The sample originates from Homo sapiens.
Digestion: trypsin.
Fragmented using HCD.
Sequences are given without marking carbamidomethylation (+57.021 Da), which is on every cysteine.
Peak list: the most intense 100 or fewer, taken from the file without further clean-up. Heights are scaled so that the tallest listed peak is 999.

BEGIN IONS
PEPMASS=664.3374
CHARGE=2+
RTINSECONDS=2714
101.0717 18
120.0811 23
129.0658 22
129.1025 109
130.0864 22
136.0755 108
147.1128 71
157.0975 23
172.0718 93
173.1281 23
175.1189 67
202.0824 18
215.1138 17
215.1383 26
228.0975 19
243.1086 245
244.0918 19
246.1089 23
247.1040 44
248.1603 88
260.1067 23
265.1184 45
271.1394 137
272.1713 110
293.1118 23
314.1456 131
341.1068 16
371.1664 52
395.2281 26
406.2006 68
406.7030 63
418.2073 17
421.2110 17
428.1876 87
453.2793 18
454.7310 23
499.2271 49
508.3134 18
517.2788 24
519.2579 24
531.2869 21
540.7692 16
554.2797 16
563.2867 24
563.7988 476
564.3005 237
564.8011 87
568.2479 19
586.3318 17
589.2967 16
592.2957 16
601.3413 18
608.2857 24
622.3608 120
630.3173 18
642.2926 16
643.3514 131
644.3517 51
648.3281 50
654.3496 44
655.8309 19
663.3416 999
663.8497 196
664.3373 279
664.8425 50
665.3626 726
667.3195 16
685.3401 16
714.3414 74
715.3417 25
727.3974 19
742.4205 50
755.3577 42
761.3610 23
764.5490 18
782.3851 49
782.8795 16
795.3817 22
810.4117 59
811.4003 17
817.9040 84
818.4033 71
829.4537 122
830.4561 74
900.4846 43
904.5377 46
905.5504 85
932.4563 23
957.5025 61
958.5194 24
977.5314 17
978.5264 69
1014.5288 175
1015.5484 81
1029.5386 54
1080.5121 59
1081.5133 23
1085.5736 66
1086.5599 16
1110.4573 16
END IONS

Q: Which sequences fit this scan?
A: [Carbamyl]-AGAAGGASVGGSGLPR (prob. 0.99)

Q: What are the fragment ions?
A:
* 664.34 = p++
* 243.11 = b3+
* 1014.53 = y12+
* 643.35 = y7+
* 314.15 = b4+
* 829.45 = y9+
* 272.17 = y2+
* 172.07 = b2+
* 428.19 = b6+
* 830.46 = y9+ iso1
* 175.12 = y1+
* 1085.57 = y13+
* 957.50 = y11+
* 371.17 = b5+
* 644.35 = y7+ iso1
* 742.42 = y8+
* 664.84 = p++ iso1
* 499.23 = b7+
* 900.48 = y10+
* 655.83 = p-NH3++
* 568.25 = b8-H2O+
* 202.08 = int(GGS)
* 215.11 = a3+
* 586.33 = y6+
* 667.32 = b9-H2O+

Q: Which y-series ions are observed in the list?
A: y1, y2, y6, y7, y8, y9, y10, y11, y12 and y13.